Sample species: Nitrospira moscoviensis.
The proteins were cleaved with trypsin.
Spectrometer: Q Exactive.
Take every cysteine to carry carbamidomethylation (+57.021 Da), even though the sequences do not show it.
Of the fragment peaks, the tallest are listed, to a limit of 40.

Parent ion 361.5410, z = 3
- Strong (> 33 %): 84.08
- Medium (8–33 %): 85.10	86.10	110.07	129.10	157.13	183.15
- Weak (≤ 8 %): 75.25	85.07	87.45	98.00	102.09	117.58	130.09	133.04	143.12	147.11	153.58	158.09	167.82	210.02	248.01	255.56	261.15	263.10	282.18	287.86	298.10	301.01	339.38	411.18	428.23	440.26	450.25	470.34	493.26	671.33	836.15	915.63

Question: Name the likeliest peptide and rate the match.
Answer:
1. KVALCHINK (confidence 99%)

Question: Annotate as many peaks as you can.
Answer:
84.08  immonium K-NH3
86.10  immonium L/I
110.07  immonium H
129.10  y1-H2O
130.09  y1-NH3
133.04  immonium C(cam)
147.11  y1
261.15  y2
282.18  b3-NH3
428.23  y7²⁺
671.33  y5

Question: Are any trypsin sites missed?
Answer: 1, after K1.

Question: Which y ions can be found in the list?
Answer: y1, y2, y5 and y7.

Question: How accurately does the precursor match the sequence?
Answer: Compared with the calculated m/z (361.5428), the error amounts to -5.0 ppm.